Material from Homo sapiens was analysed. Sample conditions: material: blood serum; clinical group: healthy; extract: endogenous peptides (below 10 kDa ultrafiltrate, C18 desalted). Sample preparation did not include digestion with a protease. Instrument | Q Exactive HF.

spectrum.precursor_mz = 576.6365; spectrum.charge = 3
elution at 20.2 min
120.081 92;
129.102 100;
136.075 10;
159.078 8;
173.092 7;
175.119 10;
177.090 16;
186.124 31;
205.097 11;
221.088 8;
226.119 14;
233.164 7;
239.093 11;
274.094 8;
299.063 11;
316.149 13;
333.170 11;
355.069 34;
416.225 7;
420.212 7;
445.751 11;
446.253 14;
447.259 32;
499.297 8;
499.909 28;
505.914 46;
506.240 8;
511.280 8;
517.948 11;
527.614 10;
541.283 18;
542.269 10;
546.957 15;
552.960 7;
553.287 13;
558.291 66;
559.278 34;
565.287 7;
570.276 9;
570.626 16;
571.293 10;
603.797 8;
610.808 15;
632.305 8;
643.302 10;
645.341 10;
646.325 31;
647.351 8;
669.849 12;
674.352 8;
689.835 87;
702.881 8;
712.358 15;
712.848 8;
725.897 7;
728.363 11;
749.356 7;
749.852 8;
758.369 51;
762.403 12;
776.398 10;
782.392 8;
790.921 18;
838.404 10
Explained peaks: y2 = 177.090, y4 = 420.212, y6 = 647.351, y7 = 762.403, y8(2+) = 445.751, y12(2+) = 669.849, y15(2+) = 790.921, y15(3+) = 527.614, b2 = 205.097, b5 = 553.287, b8 = 838.404, b10(2+) = 541.283, b13(2+) = 712.358, b14(2+) = 776.398, y2-H2O = 159.078, y15-NH3(2+) = 782.392, b12-NH3(2+) = 646.325, prec-H2O(3+) = 570.626, Imm-F = 120.081, Imm-Y = 136.075, b13(2+)+i = 712.848
Best candidate: FGGKYGIDKDKVDKSA
Chance of being right: 99%
Mods: none; Calculated mass: 1726.8890 Da; Bonds covered: 10 of 15; Protein match: Src substrate cortactin (CTTN, Q14247); Location: 195-210; Organism: Homo sapiens; Residues the ladder does not order: G3-K4, G6-D8, K11-V12, S15-A16